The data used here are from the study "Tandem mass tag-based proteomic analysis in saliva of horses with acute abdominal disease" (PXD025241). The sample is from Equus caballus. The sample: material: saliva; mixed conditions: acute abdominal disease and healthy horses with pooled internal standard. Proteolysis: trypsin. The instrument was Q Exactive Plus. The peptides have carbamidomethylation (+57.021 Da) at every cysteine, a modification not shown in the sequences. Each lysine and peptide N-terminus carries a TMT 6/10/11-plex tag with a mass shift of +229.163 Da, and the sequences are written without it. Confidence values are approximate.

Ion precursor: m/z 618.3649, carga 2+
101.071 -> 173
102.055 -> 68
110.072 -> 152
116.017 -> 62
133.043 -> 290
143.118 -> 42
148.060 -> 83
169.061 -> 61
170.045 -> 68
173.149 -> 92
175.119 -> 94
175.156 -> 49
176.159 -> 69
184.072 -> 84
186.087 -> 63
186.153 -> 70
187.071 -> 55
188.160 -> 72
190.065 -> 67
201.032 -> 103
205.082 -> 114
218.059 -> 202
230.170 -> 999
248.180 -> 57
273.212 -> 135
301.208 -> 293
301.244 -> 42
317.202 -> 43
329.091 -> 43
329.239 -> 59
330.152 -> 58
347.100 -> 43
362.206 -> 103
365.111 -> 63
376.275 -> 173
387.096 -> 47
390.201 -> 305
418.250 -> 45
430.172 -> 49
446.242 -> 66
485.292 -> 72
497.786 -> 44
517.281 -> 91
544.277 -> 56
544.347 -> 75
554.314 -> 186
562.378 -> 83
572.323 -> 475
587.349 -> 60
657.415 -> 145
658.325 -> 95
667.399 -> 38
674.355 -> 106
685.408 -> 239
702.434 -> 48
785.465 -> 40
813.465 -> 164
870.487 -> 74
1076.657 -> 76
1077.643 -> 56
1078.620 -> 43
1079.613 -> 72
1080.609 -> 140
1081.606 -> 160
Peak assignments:
ion	m/z
imm(E)	102.055
tag ion	230.170
b1	317.202
y1	376.275
a2	418.250
b2	446.242
y3	562.378
b4	674.355
Suggested sequence: SEIDSVK (confidence 45%); or none of these (confidence 55%)